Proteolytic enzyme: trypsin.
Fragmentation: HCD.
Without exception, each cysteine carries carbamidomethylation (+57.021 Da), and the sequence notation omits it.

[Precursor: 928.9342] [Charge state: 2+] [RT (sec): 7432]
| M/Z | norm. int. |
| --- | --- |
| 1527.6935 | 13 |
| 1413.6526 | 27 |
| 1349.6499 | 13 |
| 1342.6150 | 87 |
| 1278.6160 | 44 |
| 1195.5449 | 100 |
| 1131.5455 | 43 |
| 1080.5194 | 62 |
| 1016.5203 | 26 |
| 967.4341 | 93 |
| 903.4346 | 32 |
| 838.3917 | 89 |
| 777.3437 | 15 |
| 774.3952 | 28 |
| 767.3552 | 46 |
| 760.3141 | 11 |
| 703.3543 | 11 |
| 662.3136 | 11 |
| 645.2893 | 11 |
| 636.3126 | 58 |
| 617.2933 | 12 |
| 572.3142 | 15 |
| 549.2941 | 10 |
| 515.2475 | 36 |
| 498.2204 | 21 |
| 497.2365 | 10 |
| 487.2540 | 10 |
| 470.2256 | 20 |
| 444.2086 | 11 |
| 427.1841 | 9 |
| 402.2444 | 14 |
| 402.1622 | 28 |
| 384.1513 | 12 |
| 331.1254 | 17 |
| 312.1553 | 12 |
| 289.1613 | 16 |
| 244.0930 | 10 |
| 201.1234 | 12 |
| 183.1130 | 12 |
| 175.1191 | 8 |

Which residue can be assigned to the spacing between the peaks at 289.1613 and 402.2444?
gap=113.0831; residue=leucine or isoleucine (L/I); residue mass=113.0841

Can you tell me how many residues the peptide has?
16 residues in total.

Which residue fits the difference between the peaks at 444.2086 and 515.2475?
Gap: 71.0389 | Match: alanine (A) | Residue mass: 71.0371

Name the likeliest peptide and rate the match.
LSENAFDLEAMSM(ox)LNR [98%]

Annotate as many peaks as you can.
1195.5449  y10
967.4341  y8
838.3917  y7
1342.6150  y11
1080.5194  y9
636.3126  y5
767.3552  y6
1278.6160  y11-CH4SO
1131.5455  y10-CH4SO
515.2475  b5
903.4346  y8-CH4SO
774.3952  y7-CH4SO
402.1622  int(SENA)
1413.6526  y12
1016.5203  y9-CH4SO
498.2204  b5-NH3
331.1254  int(SEN)
289.1613  y2
777.3437  b7
572.3142  y5-CH4SO
402.2444  y3
1527.6935  y13
1349.6499  y12-CH4SO
183.1130  b2-H2O
201.1234  b2
312.1553  b3-H2O
760.3141  b7-NH3
444.2086  b4
703.3543  y6-CH4SO
645.2893  b6-NH3
662.3136  b6
487.2540  a5
244.0930  int(EN)
497.2365  b5-H2O
427.1841  b4-NH3
175.1191  y1

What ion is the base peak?
m/z 1195.5449 is assigned as y10, that is, the last 10 residues (DLEAMSMLNR), charge 1+.

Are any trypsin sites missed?
No site was missed.